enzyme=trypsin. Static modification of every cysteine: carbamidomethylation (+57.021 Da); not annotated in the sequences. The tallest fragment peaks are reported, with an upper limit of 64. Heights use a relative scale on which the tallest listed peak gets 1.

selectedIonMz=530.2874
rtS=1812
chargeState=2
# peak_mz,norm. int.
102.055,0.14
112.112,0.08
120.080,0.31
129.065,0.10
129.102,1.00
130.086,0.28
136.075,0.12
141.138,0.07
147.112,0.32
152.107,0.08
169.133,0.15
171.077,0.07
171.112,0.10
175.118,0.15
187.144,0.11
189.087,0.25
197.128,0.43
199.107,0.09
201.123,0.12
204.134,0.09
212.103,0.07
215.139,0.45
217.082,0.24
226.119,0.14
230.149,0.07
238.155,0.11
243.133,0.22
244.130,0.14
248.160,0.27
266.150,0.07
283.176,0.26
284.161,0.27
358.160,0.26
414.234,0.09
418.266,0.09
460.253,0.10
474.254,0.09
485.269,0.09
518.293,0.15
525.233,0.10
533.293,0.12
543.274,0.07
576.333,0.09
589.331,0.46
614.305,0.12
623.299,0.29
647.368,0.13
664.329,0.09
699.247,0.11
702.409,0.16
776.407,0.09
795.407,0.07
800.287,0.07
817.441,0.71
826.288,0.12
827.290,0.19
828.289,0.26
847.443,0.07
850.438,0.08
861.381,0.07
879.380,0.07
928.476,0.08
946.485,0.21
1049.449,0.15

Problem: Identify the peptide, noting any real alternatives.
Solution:
1) LEDIATIER, 99%

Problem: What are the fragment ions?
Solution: 175.118 y1 | 518.293 y4 | 589.331 y5 | 702.409 y6 | 817.441 y7 | 946.485 y8 | 243.133 b2 | 358.160 b3 | 928.476 y8-H2O | 215.139 a2 | 102.055 imm(E)

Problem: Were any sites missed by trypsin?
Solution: Zero.